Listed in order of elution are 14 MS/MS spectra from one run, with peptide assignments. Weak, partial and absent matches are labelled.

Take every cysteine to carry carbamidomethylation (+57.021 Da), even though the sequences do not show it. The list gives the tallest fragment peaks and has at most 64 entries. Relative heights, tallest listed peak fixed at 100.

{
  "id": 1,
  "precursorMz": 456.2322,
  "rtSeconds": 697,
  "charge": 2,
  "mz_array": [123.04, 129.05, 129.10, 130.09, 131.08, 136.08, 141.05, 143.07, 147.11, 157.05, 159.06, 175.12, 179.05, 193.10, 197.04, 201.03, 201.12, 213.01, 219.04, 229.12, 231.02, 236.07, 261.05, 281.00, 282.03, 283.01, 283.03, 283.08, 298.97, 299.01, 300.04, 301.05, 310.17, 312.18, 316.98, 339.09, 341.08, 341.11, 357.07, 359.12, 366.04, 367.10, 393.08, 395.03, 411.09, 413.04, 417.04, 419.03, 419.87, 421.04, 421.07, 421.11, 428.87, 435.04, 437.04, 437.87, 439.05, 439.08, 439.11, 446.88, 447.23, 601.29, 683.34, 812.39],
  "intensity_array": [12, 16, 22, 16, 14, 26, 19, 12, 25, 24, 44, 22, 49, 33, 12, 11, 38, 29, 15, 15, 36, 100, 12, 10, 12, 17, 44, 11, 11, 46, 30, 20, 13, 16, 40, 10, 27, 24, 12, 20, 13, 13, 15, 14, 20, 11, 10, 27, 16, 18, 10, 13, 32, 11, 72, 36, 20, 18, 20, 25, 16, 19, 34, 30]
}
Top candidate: VEELEHR - very likely
Precursor error: -1.1 ppm
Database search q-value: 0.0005
Measured neutral mass: 910.450 Da
Order taken from the database: E3-E5
Fragment ions: 175.12 is y1+; 201.12 is a2+; 229.12 is b2+; 312.18 is y2+; 447.23 is prec-H2O++; 683.34 is y5+; 812.39 is y6+

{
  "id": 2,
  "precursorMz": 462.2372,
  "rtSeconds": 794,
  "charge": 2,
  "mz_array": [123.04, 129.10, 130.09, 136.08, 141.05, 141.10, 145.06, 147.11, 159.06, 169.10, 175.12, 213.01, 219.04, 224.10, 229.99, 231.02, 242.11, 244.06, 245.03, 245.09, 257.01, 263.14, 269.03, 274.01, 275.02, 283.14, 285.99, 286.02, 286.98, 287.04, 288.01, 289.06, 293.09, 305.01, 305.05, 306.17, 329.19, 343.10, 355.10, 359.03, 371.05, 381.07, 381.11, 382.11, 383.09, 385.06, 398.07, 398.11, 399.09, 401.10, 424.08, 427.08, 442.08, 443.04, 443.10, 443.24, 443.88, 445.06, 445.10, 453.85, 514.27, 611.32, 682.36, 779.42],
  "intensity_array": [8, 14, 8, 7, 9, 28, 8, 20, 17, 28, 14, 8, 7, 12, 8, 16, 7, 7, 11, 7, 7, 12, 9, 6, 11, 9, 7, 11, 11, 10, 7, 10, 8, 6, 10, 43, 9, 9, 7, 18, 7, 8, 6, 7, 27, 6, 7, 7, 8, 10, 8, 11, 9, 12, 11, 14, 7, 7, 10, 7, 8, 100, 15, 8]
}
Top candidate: GSPAPANPGR - near certain
Precursor error: -2.4 ppm
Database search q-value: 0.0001
Measured neutral mass: 922.460 Da
Order taken from the database: G1-S2, P8-G9
Fragment ions: 145.06 is b2+; 175.12 is y1+; 224.10 is b3-H2O+; 242.11 is b3+; 283.14 is int(PAN); 306.17 is y6++; 329.19 is y3+; 443.24 is y4+; 514.27 is y5+; 611.32 is y6+; 682.36 is y7+; 779.42 is y8+

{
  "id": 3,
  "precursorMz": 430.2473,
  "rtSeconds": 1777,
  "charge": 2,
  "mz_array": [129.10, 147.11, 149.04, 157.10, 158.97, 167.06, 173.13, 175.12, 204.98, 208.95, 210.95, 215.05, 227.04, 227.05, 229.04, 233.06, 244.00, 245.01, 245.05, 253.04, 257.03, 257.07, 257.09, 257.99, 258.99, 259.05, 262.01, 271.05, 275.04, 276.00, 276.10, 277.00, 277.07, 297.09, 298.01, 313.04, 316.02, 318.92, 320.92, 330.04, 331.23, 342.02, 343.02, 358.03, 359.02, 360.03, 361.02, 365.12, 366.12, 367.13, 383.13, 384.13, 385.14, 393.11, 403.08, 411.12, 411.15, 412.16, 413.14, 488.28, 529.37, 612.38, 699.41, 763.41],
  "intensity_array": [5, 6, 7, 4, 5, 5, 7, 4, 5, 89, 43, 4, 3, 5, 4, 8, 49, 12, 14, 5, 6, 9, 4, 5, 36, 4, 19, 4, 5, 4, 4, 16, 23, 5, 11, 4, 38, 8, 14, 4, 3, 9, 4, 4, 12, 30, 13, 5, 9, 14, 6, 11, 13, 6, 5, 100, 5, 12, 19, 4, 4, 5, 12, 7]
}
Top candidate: NSEVVAIK - very likely
Precursor error: -1.2 ppm
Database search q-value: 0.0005
Measured neutral mass: 858.480 Da
Order taken from the database: N1-E3, A6-I7
Fragment ions: 129.10 is y1-H2O+; 147.11 is y1+; 331.23 is y3+; 529.37 is y5+

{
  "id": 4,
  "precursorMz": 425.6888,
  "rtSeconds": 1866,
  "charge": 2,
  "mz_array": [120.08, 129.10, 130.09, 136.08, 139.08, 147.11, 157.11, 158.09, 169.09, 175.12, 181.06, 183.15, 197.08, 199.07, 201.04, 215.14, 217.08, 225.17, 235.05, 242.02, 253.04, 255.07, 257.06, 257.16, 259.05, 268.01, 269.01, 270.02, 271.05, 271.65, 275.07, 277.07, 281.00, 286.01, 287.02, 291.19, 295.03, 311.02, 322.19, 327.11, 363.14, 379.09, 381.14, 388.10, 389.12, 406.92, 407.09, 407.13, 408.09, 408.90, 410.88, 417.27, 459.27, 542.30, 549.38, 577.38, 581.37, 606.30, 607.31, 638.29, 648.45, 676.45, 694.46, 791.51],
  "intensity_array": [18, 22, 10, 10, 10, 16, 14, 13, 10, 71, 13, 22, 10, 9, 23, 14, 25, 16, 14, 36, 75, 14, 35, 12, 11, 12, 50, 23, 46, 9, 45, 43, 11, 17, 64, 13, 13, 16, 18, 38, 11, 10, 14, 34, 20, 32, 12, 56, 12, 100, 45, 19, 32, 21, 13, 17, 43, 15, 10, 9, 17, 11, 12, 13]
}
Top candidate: DEM[Oxidation]GNLR - very likely
Precursor error: -2.4 ppm
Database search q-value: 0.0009
Measured neutral mass: 849.363 Da
Order taken from the database: D1-E2, G4-L6
Fragment ions: 157.11 is y1-H2O+; 158.09 is y1-NH3+; 175.12 is y1+; 217.08 is a2+; 459.27 is y4+; 542.30 is y5-CH4SO+; 606.30 is y5+

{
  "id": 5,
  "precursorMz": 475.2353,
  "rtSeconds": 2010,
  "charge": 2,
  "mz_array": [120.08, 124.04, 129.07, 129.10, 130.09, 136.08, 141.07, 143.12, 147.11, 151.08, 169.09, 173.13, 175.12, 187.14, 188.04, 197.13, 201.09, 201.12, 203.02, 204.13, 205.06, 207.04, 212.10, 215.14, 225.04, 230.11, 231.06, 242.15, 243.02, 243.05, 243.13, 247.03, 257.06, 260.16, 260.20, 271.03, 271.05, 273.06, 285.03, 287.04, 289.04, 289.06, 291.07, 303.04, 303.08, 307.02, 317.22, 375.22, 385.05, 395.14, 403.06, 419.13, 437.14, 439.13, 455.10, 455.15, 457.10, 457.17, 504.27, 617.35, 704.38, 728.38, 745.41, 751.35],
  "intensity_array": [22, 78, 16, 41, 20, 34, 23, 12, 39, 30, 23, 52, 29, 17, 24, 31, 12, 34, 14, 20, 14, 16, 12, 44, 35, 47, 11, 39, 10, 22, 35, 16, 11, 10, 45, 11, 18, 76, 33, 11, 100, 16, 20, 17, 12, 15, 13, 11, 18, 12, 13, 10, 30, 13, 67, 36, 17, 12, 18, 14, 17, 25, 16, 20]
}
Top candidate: GM[Oxidation]QLEDLK - very likely
Precursor error: -2.7 ppm
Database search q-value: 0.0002
Measured neutral mass: 948.456 Da
Order taken from the database: G1-M2
Fragment ions: 129.10 is y1-H2O+; 130.09 is y1-NH3+; 141.07 is b2-CH4SO+; 147.11 is y1+; 205.06 is b2+; 260.20 is y2+; 375.22 is y3+; 504.27 is y4+; 617.35 is y5+; 728.38 is y6-NH3+; 745.41 is y6+

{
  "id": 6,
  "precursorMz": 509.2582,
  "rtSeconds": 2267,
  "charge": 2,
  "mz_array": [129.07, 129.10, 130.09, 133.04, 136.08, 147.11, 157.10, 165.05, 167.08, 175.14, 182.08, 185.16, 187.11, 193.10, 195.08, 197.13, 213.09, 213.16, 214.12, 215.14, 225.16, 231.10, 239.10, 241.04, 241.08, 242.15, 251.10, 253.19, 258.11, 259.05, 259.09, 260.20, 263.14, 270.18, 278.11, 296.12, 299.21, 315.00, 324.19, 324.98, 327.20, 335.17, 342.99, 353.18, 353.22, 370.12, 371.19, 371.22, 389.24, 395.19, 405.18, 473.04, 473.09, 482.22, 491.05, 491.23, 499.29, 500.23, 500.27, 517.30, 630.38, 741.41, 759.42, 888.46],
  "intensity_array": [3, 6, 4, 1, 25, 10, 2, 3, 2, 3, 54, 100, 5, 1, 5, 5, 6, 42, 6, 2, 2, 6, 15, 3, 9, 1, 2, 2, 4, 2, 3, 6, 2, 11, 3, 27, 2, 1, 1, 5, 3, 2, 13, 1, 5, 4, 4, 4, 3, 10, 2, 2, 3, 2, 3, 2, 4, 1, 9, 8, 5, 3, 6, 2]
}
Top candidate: EEEIQELK - near certain
Precursor error: -0.7 ppm
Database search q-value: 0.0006
Measured neutral mass: 1016.502 Da
Order taken from the database: none
Fragment ions: 129.10 is y1-H2O+; 130.09 is y1-NH3+; 147.11 is y1+; 231.10 is a2+; 241.08 is b2-H2O+; 259.09 is b2+; 260.20 is y2+; 370.12 is b3-H2O+; 371.22 is y3-H2O+; 389.24 is y3+; 499.29 is y4-H2O+; 500.27 is y4-NH3+; 517.30 is y4+; 630.38 is y5+; 741.41 is y6-H2O+; 759.42 is y6+; 888.46 is y7+

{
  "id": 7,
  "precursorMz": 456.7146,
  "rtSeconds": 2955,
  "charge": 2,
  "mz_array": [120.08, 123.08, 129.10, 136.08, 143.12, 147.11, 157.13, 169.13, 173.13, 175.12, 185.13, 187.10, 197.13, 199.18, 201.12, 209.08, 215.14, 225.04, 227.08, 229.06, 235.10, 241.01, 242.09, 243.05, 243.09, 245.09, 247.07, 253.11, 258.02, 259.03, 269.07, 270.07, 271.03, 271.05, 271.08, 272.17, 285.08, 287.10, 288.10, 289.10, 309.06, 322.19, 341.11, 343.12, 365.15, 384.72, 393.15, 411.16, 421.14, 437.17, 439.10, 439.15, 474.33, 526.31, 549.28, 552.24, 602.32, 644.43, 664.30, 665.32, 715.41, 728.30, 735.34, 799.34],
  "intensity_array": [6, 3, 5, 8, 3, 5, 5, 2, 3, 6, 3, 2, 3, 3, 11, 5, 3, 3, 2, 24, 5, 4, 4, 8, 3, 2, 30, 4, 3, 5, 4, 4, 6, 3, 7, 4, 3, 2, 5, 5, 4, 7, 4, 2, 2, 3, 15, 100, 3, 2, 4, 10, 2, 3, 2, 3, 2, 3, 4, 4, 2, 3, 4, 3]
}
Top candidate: IADFGM[Oxidation]SR - very likely
Precursor error: -2.7 ppm
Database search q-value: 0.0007
Measured neutral mass: 911.415 Da
Order taken from the database: D3-S7
Fragment ions: 120.08 is F immonium; 157.13 is a2+; 175.12 is y1+; 185.13 is b2+; 549.28 is y5-CH4SO+; 664.30 is y6-CH4SO+; 728.30 is y6+; 735.34 is y7-CH4SO+; 799.34 is y7+

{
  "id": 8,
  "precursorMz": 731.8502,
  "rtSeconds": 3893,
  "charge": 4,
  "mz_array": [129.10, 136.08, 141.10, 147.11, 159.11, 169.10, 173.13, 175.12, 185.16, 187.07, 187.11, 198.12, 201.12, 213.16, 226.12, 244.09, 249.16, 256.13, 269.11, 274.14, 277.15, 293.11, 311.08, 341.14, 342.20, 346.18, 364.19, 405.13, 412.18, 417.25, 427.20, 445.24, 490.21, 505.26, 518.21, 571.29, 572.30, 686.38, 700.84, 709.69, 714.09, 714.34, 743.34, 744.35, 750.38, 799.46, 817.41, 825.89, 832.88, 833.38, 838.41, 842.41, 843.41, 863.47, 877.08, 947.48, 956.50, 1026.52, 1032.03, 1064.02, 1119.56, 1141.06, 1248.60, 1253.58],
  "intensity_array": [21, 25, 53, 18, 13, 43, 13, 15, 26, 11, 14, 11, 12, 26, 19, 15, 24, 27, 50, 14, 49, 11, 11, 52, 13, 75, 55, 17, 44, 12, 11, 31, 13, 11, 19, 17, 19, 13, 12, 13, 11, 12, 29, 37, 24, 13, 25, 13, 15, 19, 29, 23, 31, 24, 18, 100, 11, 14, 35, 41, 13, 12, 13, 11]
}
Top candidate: APQDPASMPCTRPPSAPHYLTAVGM[Oxidation]GAK - very likely
Precursor error: -2.1 ppm
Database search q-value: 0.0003
Measured neutral mass: 2923.372 Da
Order taken from the database: Q3-D4, P5-M8, P9-A16, P17-H18, T21-A27
Fragment ions: 129.10 is y1-H2O+; 136.08 is Y immonium; 141.10 is a2+; 147.11 is y1+; 169.10 is b2+; 201.12 is y2-NH3+; 256.13 is int(PAS); 341.14 is int(PQD); 412.18 is b4+; 686.38 is y8-CH4SO+; 709.69 is y20+++; 714.09 is y27++++; 714.34 is y27++++ isotope; 750.38 is y8+; 832.88 is b16++; 833.38 is b16++ isotope; 838.41 is y24+++; 863.47 is y9+; 1026.52 is y10+; 1032.03 is y20-CH4SO++; 1064.02 is y20++; 1248.60 is y24-NH3++

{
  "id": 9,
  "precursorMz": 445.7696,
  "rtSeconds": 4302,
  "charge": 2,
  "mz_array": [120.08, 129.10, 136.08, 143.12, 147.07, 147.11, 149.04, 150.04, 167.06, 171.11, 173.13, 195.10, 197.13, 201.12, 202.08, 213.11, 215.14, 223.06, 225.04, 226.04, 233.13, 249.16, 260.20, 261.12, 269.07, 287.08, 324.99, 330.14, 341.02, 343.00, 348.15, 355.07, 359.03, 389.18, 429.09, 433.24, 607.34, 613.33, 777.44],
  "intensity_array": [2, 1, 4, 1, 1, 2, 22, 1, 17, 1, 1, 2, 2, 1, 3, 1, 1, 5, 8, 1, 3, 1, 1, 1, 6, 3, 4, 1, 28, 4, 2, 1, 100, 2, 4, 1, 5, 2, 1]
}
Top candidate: LGLPSYLK - very likely
Precursor error: -3.0 ppm
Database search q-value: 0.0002
Measured neutral mass: 889.525 Da
Order taken from the database: P4-Y6
Fragment ions: 129.10 is y1-H2O+; 136.08 is Y immonium; 143.12 is a2+; 147.11 is y1+; 171.11 is b2+; 260.20 is y2+; 607.34 is y5+; 613.33 is b6-H2O+; 777.44 is y7+

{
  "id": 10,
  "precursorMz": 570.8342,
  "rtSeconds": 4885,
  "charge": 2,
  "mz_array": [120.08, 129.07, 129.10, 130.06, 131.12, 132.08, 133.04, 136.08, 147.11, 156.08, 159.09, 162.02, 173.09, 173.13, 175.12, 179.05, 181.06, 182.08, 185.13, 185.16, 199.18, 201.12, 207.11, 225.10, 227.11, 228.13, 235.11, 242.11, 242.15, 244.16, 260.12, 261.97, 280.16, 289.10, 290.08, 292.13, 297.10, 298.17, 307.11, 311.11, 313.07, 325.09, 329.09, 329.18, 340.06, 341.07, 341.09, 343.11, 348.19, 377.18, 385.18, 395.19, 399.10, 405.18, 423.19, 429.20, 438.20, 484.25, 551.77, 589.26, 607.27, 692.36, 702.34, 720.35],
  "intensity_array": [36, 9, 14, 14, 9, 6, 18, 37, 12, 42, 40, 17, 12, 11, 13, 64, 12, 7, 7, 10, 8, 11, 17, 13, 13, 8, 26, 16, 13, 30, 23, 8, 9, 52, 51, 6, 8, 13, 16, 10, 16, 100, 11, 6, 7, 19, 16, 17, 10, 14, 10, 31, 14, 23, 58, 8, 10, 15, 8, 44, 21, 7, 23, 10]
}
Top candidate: QDVINTLLPK - toss-up
Measured neutral mass: 1139.654 Da
Fragment ions: 129.10 is y1-H2O+; 147.11 is y1+; 244.16 is y2+

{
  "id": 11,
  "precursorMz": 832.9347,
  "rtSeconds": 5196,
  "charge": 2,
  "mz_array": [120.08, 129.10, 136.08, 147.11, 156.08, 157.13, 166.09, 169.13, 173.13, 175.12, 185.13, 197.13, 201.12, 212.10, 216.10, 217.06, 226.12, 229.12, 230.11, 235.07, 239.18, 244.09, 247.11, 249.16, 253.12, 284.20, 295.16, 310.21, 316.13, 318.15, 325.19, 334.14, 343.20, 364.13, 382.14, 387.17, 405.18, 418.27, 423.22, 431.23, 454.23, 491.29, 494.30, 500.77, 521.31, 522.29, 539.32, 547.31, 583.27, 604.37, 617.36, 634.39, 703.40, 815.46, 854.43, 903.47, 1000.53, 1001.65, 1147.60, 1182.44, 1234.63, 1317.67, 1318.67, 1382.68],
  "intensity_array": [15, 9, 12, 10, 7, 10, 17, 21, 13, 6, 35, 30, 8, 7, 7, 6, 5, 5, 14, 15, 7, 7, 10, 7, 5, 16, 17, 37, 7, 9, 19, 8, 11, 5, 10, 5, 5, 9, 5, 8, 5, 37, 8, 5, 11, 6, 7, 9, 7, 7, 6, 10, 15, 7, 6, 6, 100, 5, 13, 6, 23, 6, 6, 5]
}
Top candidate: IAVM[Oxidation]SFPAEGVESALK - very likely
Precursor error: +3.4 ppm
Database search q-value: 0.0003
Measured neutral mass: 1663.855 Da
Order taken from the database: I1-A2, A8-E9, G10-V11, S13-L15
Fragment ions: 120.08 is F immonium; 129.10 is y1-H2O+; 147.11 is y1+; 157.13 is a2+; 185.13 is b2+; 284.20 is b3+; 316.13 is int(VM[Oxidation]S-H2O); 318.15 is int(AVM[Oxidation]); 334.14 is int(VM[Oxidation]S); 364.13 is int(M[Oxidation]SF-H2O); 382.14 is int(M[Oxidation]SF); 405.18 is int(AVM[Oxidation]S); 418.27 is y4+; 431.23 is b4+; 454.23 is int(PAEGV); 500.77 is y10++; 547.31 is y5+; 583.27 is int(PAEGVE); 703.40 is y7+; 903.47 is y9+; 1000.53 is y10+; 1147.60 is y11+; 1234.63 is y12+; 1317.67 is y13-CH4SO+; 1318.67 is y13-CH4SO+ isotope

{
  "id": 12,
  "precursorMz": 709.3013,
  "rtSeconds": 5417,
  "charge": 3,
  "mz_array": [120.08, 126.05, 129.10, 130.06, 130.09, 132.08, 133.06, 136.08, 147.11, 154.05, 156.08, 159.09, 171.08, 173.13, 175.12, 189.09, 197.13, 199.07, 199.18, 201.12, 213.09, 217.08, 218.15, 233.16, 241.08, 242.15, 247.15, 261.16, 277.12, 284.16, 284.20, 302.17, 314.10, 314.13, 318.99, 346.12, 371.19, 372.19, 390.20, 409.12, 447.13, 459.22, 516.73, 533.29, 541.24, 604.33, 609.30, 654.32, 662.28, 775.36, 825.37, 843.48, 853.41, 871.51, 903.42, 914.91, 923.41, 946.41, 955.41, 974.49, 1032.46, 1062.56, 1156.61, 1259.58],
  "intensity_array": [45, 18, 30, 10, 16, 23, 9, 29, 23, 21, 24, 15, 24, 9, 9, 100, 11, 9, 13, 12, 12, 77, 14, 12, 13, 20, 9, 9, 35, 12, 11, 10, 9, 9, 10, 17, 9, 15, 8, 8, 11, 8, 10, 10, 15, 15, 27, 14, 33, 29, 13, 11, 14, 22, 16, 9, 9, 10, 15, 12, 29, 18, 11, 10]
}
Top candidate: SEEMDMDHIM[Oxidation]TWATDVAK - toss-up / SEEMDM[Oxidation]DHIMTWATDVAK - long shot
The site of the modification is ambiguous.
Measured neutral mass: 2124.882 Da
Fragment ions (top candidate): 129.10 is y1-H2O+; 130.09 is y1-NH3+; 147.11 is y1+; 159.09 is W immonium; 189.09 is a2+; 199.07 is b2-H2O+; 201.12 is y2-NH3+; 217.08 is b2+; 218.15 is y2+; 346.12 is b3+; 533.29 is y5+; 604.33 is y6+; 825.37 is y14++; 923.41 is y16-CH4SO++; 946.41 is y16-H2O++; 955.41 is y16++; 974.49 is y9-CH4SO+

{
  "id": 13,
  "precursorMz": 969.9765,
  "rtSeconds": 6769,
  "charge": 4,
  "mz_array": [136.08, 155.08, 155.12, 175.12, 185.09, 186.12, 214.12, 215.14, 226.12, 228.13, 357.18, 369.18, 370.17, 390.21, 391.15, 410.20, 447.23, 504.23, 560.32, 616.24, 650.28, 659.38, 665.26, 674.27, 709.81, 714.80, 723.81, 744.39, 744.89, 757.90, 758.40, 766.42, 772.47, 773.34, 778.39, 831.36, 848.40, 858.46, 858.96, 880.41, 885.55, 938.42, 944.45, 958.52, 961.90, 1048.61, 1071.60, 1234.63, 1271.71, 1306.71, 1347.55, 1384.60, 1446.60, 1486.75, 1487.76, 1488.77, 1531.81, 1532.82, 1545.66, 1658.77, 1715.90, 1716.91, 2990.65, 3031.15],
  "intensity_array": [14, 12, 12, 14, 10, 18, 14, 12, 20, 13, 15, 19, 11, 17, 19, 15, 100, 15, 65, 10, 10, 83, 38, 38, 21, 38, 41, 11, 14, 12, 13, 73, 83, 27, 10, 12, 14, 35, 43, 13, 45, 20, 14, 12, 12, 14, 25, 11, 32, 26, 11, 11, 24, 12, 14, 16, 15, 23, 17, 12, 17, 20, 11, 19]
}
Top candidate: VMDM[Oxidation]LHSM[Oxidation]GPDTVVITSSDLPSPQGSNYLIVLGSQR - toss-up / VM[Oxidation]DMLHSM[Oxidation]GPDTVVITSSDLPSPQGSNYLIVLGSQR - long shot / VM[Oxidation]DM[Oxidation]LHSMGPDTVVITSSDLPSPQGSNYLIVLGSQR - long shot
The site of the modification is ambiguous.
Measured neutral mass: 3875.877 Da
Fragment ions (top candidate): 136.08 is Y immonium; 155.08 is int(GP); 175.12 is y1+; 185.09 is int(PS); 215.14 is int(IT); 226.12 is int(PQ); 370.17 is int(SPQG); 390.21 is y3+; 391.15 is int(TSSD); 410.20 is int(PSPQ); 447.23 is y4+; 560.32 is y5+; 659.38 is y6+; 665.26 is b12-H2O++; 674.27 is b12++; 714.80 is b13-H2O++; 723.81 is b13++; 757.90 is y14-NH3++; 758.40 is y14-NH3++ isotope; 766.42 is y14++; 772.47 is y7+; 773.34 is b14++; 858.46 is y16++; 858.96 is y16++ isotope; 880.41 is b16++; 885.55 is y8+; 1048.61 is y9+; 1306.71 is y12+; 1347.55 is b12+; 1446.60 is b13+; 1531.81 is y14+; 1532.82 is y14+ isotope; 1545.66 is b14+; 1658.77 is b15+; 1715.90 is y16+; 1716.91 is y16+ isotope

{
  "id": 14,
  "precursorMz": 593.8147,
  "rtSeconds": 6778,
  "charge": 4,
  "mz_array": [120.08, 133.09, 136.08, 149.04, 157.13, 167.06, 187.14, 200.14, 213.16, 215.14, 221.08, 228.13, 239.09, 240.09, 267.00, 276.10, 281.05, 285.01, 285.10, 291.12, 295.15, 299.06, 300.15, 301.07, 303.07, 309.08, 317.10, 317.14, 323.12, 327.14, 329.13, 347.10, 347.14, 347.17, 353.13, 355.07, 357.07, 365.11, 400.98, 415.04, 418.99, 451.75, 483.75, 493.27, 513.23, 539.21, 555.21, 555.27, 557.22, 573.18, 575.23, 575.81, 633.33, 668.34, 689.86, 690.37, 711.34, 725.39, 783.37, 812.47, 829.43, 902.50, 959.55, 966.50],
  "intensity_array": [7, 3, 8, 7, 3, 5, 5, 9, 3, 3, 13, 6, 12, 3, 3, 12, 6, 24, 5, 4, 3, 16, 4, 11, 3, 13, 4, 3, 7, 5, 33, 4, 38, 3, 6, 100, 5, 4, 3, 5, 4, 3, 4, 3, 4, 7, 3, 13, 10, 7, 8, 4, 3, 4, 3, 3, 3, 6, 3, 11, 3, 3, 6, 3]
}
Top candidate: FYTAEVVLALDAIHSM[Oxidation]GLIHR - very likely
Precursor error: -2.6 ppm
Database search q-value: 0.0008
Measured neutral mass: 2371.230 Da
Order taken from the database: F1-V6, V7-L8, A12-I13, S15-R21
Fragment ions: 120.08 is F immonium; 136.08 is Y immonium; 295.15 is y2-NH3+; 451.75 is y8-CH4SO++; 483.75 is y8++; 575.81 is y10++; 633.33 is y11++; 689.86 is y12++; 690.37 is y12++ isotope; 711.34 is b6+; 725.39 is y13++; 829.43 is y7+; 902.50 is y8-CH4SO+; 966.50 is y8+

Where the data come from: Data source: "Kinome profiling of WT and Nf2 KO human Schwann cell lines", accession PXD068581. Species sampled: Homo sapiens. Conditions of this sample: strain: hTERT ipn02.3 2lambda Schwann cell line; material: cultured Schwann cells; genotype: NF2 knockout; clone: NF2 knockout clone 3; medium: DMEM with 10% fetal bovine serum; extract: multiplexed kinase inhibitor bead (MIB) enrichment. The digesting enzyme was trypsin. The fragmentation method was HCD, and the measurements were made on Q Exactive HF.